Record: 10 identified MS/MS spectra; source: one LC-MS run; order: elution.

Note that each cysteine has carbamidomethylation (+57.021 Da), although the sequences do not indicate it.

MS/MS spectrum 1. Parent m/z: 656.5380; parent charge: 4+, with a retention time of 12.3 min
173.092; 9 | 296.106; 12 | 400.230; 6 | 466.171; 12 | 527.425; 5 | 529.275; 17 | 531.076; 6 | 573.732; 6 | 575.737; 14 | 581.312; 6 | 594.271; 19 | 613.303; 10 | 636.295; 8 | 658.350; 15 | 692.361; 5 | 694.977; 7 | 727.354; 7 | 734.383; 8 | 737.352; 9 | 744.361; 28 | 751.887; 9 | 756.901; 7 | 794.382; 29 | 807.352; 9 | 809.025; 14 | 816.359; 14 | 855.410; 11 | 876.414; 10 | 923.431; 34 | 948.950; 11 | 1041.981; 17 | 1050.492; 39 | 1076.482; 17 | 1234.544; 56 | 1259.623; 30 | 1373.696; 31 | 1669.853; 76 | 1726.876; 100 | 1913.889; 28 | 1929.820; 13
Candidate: AECYADGPKPYHGTGGSMNTEQPR, probable, 90%
Annotation: 400.230 -> y3 +QPR, 529.275 -> y4 +E, 744.361 -> y6 +NT, 1076.482 -> y10, 1234.544 -> y12 +GT, 816.359 -> y15++ +PYH, 1913.889 -> y18 +GPK, 1050.492 -> y20++ +AD, 613.303 -> y5-NH3, 807.352 -> y15-H2O++, 948.950 -> y18-NH3++, 1041.981 -> y20-NH3++, 173.092 -> a2

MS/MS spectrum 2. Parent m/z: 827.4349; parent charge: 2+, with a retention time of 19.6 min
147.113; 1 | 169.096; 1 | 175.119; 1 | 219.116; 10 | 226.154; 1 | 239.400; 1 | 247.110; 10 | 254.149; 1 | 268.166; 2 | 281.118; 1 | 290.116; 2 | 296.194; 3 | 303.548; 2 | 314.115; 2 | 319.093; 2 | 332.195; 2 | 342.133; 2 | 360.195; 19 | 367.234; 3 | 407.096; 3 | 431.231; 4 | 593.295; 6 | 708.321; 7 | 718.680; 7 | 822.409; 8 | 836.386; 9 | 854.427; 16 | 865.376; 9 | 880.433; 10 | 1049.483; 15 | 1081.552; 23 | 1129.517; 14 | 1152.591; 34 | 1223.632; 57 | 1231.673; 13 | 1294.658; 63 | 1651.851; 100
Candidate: M(ox)VLAAAGAVNHDELVK, probable, 90%
Annotation: 147.113 -> y1 +K, 854.427 -> y7, 1081.552 -> y10 +GAV, 1152.591 -> y11 +A, 1223.632 -> y12 +A, 1294.658 -> y13 +A, 247.110 -> b2 +M(ox)V, 360.195 -> b3 +L, 431.231 -> b4 +A, 296.194 -> b3-CH4SO, 367.234 -> b4-CH4SO, 219.116 -> a2, 332.195 -> a3

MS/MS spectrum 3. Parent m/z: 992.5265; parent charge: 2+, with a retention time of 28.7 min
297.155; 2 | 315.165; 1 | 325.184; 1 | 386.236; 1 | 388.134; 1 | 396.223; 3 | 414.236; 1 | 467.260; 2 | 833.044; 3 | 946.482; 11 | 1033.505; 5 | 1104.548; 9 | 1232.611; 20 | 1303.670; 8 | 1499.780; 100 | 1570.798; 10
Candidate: AAATVAPVAGAASSGVSQAELR, probable, 90%
Annotation: 946.482 -> y9, 1033.505 -> y10 +S, 1104.548 -> y11 +A, 1232.611 -> y13 +GA, 1303.670 -> y14 +A, 1499.780 -> y16 +PV, 1570.798 -> y17 +A, 315.165 -> b4, 414.236 -> b5 +V, 297.155 -> b4-H2O, 396.223 -> b5-H2O, 467.260 -> b6-H2O, 386.236 -> a5, 325.184 -> int. PVAG

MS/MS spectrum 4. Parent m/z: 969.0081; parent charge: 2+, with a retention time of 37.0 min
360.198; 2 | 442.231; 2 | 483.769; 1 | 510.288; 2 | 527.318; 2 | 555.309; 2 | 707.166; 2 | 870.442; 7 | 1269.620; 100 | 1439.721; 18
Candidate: LAEALGLPSNTPQAVDNAR, probable, 90%
Annotation: 360.198 -> y3 +NAR, 870.442 -> y8, 1269.620 -> y12, 1439.721 -> y14 +GL, 555.309 -> b6, 527.318 -> a6

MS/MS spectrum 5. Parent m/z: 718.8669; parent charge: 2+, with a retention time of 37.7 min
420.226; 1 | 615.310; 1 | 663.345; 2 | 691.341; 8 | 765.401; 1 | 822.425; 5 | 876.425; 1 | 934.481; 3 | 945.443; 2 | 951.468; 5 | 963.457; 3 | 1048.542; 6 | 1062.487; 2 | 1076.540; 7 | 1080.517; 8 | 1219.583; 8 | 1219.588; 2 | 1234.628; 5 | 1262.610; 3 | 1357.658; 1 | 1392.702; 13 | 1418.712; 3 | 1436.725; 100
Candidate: TVREEGFGSLWR, confident, 99%
Annotation: 765.401 -> y6, 822.425 -> y7 +G, 951.468 -> y8 +E, 1080.517 -> y9 +E, 615.310 -> b5, 876.425 -> b8 +GFG, 963.457 -> b9 +S, 1076.540 -> b10 +L, 1262.610 -> b11 +W, 1062.487 -> y9-H2O, 1219.583 -> y10-NH3, 945.443 -> b9-H2O, 1048.542 -> a10, 1234.628 -> a11, 1436.725 -> precursor

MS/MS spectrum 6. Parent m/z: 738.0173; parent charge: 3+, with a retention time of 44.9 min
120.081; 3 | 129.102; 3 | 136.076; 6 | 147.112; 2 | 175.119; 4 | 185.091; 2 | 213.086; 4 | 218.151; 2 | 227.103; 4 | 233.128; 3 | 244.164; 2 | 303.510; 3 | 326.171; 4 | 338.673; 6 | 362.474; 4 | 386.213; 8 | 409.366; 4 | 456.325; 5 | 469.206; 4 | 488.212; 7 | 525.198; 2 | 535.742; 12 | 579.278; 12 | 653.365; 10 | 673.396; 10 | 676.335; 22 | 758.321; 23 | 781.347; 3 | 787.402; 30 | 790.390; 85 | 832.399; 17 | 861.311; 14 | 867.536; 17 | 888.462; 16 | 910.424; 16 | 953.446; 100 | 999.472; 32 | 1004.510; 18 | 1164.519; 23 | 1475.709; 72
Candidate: FKGEPEVPDPYYGGPAGFER, probable, 90%
Annotation: 175.119 -> y1 +R, 579.278 -> y5, 676.335 -> y6 +P, 338.673 -> y6++, 790.390 -> y8 +GG, 953.446 -> y9 +Y, 787.402 -> b7, 999.472 -> b9 +PD, 185.091 -> int. PD-CO, 213.086 -> int. PD, 227.103 -> int. EP, 326.171 -> int. PEV, 120.081 -> immonium F, 136.076 -> immonium Y

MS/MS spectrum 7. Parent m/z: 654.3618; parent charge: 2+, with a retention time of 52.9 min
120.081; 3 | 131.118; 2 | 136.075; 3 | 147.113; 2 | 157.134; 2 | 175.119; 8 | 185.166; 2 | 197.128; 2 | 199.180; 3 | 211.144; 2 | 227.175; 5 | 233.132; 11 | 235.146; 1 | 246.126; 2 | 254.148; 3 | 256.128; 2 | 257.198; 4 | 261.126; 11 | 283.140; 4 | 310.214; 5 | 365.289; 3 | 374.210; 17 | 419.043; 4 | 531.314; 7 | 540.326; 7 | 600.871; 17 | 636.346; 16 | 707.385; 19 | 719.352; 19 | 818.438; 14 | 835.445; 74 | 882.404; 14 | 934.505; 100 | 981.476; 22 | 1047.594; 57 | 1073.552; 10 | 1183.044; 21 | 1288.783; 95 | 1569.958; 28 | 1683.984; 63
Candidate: M(ox)LLVQAVSQFR, confident, 99%
Annotation: 175.119 -> y1 +R, 636.346 -> y5, 707.385 -> y6 +A, 835.445 -> y7 +Q, 934.505 -> y8 +V, 1047.594 -> y9 +L, 261.126 -> b2 +M(ox)L, 374.210 -> b3 +L, 197.128 -> b2-CH4SO, 310.214 -> b3-CH4SO, 233.132 -> a2, 199.180 -> int. LL-CO, 227.175 -> int. LL, 120.081 -> immonium F

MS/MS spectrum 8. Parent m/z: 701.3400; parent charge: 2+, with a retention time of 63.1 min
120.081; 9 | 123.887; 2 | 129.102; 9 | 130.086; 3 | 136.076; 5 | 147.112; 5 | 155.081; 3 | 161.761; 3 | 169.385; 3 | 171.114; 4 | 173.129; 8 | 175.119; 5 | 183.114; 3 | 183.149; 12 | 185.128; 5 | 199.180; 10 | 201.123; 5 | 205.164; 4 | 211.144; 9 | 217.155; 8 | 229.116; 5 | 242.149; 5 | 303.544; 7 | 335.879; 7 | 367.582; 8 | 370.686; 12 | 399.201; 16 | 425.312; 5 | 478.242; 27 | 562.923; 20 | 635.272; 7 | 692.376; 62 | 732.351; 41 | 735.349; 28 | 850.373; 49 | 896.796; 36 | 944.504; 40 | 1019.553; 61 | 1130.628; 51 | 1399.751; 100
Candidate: KEAMGAFDSFTVV, probable, 90%
Annotation: 217.155 -> y2 +VV, 735.349 -> b7, 850.373 -> b8 +D, 120.081 -> immonium F

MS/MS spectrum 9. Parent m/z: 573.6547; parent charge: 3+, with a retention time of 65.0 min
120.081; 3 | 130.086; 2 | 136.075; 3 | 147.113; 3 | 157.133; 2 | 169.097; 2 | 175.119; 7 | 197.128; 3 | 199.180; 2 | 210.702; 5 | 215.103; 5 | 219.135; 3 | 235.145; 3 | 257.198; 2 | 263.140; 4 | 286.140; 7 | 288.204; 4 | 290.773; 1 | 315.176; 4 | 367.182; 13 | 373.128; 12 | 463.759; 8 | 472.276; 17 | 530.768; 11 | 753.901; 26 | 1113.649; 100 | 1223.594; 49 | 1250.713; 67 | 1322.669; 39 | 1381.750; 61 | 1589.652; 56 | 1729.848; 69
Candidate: (pyro)-QIIMHGLPIRPAFSR, probable, 90%
Annotation: 175.119 -> y1 +R, 472.276 -> y8++, 1113.649 -> y10 +GL, 1250.713 -> y11 +H, 1381.750 -> y12 +M, 463.759 -> y8-NH3++, 197.128 -> a2, 169.097 -> int. PA, 120.081 -> immonium F

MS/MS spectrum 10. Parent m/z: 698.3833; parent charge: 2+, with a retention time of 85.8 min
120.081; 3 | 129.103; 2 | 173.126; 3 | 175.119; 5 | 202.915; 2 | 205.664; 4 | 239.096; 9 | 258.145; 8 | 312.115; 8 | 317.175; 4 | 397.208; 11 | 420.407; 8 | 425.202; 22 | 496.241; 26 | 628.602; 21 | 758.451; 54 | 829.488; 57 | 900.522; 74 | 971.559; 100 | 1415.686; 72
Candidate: (pyro)-QAELAAASLQALAR, probable, 90%
Annotation: 175.119 -> y1 +R, 758.451 -> y7, 829.488 -> y8 +A, 900.522 -> y9 +A, 971.559 -> y10 +A, 312.115 -> b3 +(pyro)-QAE, 425.202 -> b4 +L, 496.241 -> b5 +A, 397.208 -> a4

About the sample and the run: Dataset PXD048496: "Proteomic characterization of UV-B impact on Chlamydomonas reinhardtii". Sample organism: Chlamydomonas reinhardtii. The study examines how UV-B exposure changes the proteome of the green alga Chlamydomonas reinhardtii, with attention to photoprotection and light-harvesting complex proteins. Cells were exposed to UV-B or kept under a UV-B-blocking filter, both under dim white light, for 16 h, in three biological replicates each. Sample conditions: material: cells, membrane-enriched pellet; treatment: UV-B; time: 16 h; medium: High Salt Medium. Digestion of the proteins employed trypsin. Instrument: Q Exactive HF.